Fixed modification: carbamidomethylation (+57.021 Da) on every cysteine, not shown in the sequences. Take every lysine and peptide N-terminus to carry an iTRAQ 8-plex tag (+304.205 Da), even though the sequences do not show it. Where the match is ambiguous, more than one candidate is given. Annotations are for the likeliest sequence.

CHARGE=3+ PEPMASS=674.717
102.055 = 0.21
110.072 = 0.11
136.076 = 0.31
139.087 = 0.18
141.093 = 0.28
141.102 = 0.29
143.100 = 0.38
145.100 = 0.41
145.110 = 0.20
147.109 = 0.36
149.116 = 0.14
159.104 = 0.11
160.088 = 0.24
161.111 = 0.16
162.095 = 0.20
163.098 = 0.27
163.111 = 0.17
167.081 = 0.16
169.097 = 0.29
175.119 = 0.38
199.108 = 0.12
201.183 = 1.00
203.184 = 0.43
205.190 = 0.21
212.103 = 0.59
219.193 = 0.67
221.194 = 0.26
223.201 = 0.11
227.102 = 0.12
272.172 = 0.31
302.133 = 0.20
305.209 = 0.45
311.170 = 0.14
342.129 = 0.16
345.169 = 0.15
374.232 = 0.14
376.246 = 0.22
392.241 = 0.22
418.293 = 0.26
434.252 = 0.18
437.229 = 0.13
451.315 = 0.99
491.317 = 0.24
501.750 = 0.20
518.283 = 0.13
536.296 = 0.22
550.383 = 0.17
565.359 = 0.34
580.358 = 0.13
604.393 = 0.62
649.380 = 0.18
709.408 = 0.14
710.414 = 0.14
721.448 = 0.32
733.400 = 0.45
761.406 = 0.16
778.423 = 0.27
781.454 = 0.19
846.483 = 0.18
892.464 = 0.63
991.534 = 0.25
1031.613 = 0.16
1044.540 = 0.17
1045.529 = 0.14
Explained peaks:
451.315 y1
565.359 y2
721.448 y4
1031.613 y7
392.241 b1
536.296 b3
649.380 b4
778.423 b5
892.464 b6
991.534 b7
518.283 b3-H2O
311.170 int. NVP
102.055 imm E
305.209 intact tag
Sequence: SGSLENVPNVGVNK 99%
Mods: only the fixed ones
Elemental formula: C73[13C]14H148N24[15N]2O28
Calculated monoisotopic mass: 2021.1367 Da
Bond coverage: 9 of 13
From protein: Biliverdin reductase A (BLVRA, P53004)
Protein positions: 235-248
Precursor neutral mass: 2021.129 Da

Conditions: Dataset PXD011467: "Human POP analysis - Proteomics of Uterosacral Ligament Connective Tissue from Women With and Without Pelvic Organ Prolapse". Sample source (organism): Homo sapiens. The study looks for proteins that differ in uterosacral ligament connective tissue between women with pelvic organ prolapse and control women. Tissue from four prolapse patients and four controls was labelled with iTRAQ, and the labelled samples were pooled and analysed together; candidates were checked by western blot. Recorded for this sample: material: uterosacral ligament connective tissue. Digest: trypsin. Instrument of acquisition: Q Exactive.